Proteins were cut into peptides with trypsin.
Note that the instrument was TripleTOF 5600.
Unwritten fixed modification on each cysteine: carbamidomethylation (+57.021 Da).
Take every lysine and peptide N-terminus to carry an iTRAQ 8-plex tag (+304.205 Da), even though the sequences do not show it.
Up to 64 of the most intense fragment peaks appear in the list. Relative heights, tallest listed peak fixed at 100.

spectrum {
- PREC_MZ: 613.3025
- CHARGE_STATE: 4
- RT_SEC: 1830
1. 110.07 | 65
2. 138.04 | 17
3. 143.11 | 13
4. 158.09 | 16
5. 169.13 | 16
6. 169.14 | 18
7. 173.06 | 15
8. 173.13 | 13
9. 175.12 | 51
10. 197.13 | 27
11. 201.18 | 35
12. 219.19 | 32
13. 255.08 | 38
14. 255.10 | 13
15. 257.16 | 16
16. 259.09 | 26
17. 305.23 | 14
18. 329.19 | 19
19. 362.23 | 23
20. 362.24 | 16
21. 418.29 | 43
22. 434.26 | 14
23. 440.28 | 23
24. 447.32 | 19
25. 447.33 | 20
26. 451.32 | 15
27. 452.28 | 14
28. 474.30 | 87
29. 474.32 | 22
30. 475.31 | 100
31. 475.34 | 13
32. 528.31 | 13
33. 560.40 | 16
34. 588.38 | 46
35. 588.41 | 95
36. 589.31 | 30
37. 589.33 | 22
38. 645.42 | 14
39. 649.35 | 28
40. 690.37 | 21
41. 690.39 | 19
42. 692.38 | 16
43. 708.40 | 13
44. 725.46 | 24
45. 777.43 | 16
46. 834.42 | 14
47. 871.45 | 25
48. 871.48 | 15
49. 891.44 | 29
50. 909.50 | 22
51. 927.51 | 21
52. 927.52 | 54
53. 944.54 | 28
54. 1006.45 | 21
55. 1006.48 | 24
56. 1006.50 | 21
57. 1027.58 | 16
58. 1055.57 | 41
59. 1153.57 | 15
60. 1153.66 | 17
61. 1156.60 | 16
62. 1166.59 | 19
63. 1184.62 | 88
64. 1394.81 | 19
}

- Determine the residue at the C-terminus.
  Arginine (R)

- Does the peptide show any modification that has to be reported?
  Yes, deamidation on N11.

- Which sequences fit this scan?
  GLLHSDQELFN(+0.98)GGSTDSLVR - confident

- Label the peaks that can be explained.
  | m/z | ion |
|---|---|
| 110.07 | Imm-H |
| 158.09 | y1-NH3 |
| 173.06 | internal N(+0.98)G |
| 175.12 | y1 |
| 257.16 | y2-NH3 |
| 362.23 | b1 |
| 447.33 | a2 |
| 474.30 | y4 |
| 475.31 | b2 |
| 528.31 | b7 2+ |
| 560.40 | a3 |
| 588.41 | b3 |
| 589.33 | y5 |
| 649.35 | b9 2+ |
| 690.37 | y6 |
| 725.46 | b4 |
| 777.43 | y7 |
| 834.42 | y8 |
| 891.44 | y9 |
| 909.50 | b6-H2O |
| 927.52 | b6 |
| 1006.48 | y10 |
| 1027.58 | a7 |
| 1055.57 | b7 |
| 1153.57 | y11 |
| 1166.59 | b8-H2O |
| 1184.62 | b8 |

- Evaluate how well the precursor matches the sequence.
  The theoretical value, m/z 613.3171, yields a relative error of -23.8 ppm.

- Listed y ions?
  y1, y4, y5, y6, y7, y8, y9, y10 and y11.

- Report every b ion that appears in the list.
  b1, b2, b3, b4, b6, b7, b8 and b9.

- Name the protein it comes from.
  Peroxidase (Ahy_B07g087267, A0A444YBL7), residues 262 to 281; the same sequence is also encoded elsewhere (other genes: 1).